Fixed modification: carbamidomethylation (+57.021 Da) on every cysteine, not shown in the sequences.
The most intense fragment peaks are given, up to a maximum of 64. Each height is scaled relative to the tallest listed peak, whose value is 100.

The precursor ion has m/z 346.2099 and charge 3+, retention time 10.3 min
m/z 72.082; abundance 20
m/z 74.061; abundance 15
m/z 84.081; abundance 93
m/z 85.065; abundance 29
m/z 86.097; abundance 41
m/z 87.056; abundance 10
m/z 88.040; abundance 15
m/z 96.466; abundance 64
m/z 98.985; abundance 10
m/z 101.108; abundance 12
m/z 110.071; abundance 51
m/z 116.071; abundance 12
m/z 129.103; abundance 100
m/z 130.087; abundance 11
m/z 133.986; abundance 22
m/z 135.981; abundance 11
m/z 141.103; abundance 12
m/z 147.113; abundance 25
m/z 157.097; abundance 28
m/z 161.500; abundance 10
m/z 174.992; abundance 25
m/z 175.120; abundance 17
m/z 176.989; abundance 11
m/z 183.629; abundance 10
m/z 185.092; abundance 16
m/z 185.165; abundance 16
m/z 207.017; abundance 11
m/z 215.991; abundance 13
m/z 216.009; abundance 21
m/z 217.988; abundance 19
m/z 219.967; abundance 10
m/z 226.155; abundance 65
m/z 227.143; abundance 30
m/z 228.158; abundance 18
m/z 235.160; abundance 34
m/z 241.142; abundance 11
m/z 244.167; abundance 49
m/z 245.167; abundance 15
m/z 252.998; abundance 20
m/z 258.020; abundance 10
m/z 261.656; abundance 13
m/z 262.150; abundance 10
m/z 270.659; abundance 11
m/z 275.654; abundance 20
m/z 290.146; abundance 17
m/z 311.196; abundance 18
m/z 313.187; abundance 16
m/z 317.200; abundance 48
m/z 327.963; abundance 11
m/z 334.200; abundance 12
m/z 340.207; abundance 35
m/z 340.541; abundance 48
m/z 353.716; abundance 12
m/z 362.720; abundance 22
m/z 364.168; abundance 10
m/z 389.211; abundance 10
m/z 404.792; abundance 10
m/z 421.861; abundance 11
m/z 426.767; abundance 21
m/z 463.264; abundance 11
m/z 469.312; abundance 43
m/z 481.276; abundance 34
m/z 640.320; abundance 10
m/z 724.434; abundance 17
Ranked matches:
1. SPKPASPKPK, 0.99
Modified residues: none; Chemical formula: C47H81N13O13; Error: +0.2 ppm; Backbone bonds with an ion: 7 of 9; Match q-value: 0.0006; Precursor neutral mass: 1035.608 Da; Order taken from the database: P4-A5, P7-K8
Ions assigned: 74.061 -> y1^2; 84.081 -> K-NH3 immonium; 101.108 -> K immonium; 129.103 -> y1-H2O; 130.087 -> y1-NH3; 147.113 -> y1; 157.097 -> b3^2; 185.092 -> b2; 226.155 -> y2-H2O; 235.160 -> y4^2; 241.142 -> b5^2; 244.167 -> y2; 275.654 -> b6-H2O^2; 313.187 -> b3; 317.200 -> y9^3; 340.207 -> p-H2O^3; 353.716 -> y7-H2O^2; 362.720 -> y7^2; 426.767 -> y8^2; 463.264 -> b5-H2O; 469.312 -> y4; 481.276 -> b5; 724.434 -> y7

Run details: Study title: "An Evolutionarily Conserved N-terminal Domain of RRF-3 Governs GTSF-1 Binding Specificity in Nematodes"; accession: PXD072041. Organisms in this study: Caenorhabditis briggsae and Pristionchus pacificus. Gravid adult lysate immunoprecipitation; short SDS-PAGE run, in-gel trypsin digestion, StageTip desalting; nano-LC C18 94 min gradient on Q Exactive Plus, top 10 data-dependent acquisition, label-free quantification with MaxQuant. The sample: material: whole animals (gravid adults); genotype: wild type; treatment: IgG control (rabbit IgG); time: adult; extract: immunoprecipitation. Digested with trypsin. Run on Q Exactive Plus, fragmented with HCD.